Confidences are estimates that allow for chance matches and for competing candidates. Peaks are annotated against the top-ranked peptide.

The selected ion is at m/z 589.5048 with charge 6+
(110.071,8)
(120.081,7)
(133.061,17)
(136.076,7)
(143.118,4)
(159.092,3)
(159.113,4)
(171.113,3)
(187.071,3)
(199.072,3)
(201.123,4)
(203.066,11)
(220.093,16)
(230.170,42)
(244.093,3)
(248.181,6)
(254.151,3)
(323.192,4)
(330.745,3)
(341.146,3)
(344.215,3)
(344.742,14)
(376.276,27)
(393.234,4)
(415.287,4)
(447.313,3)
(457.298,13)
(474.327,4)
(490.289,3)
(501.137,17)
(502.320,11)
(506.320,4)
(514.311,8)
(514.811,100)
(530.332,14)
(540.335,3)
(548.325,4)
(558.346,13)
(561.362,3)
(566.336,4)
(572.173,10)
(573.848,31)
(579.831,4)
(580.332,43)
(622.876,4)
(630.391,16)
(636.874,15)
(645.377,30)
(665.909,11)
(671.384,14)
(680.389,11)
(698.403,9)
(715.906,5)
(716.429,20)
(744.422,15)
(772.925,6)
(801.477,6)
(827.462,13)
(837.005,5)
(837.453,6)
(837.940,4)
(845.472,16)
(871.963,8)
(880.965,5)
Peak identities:
376.276 → y1+
548.325 → y3+
645.377 → y4+
323.192 → y4++
530.332 → y6++
573.848 → y7++
630.391 → y8++
665.909 → y9++
716.429 → y10++
837.005 → y13++
344.742 → b2++
457.298 → b4++
514.811 → b5++
580.332 → b6++
636.874 → b7++
680.389 → b8++
715.906 → b9++
744.422 → b10++
772.925 → b11++
837.453 → b12++
880.965 → b13++
671.384 → b8-H2O++
871.963 → b13-H2O++
143.118 → int(VA-CO)
171.113 → int(VA)
187.071 → int(GE)
201.123 → int(IS)
244.093 → int(QD)
341.146 → int(PQD)
415.287 → int(GK[TMT6plex])
502.320 → int(SGK[TMT6plex])
698.403 → int(K[TMT6plex]PQD)
230.170 → intact tag
Peptide candidates:
1) [TMT6plex]-TK[TMT6plex]PQDMISAGGESVAGITAISGK[TMT6plex]PGDK[TMT6plex] 0.99
Error: +1.7 ppm | Backbone bonds with an ion: 20 of 26 | Source protein: Calpastatin (CAST, P20810) | Location: 101-127 | Organism: Homo sapiens | Neutral mass: 3530.985 Da | Order not shown by the fragments: T1-K2, P3-Q4, A15-I17, G22-K23, G25-D26

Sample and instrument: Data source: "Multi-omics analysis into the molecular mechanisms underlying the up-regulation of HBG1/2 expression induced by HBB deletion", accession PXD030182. Organism: Homo sapiens. FASP trypsin digestion, 6-plex TMT labelling, HPLC peptide fractionation, TiO2 phosphopeptide enrichment; nano-LC (EASY-nLC 1000) C18 gradient with formic acid/acetonitrile, Orbitrap Exploris 480, DDA top-15 HCD. Recorded for this sample: strain: HUDEP2; material: cells; mixed conditions: wild type and HBB knockout. Digested with trypsin. How were the ions fragmented? By HCD.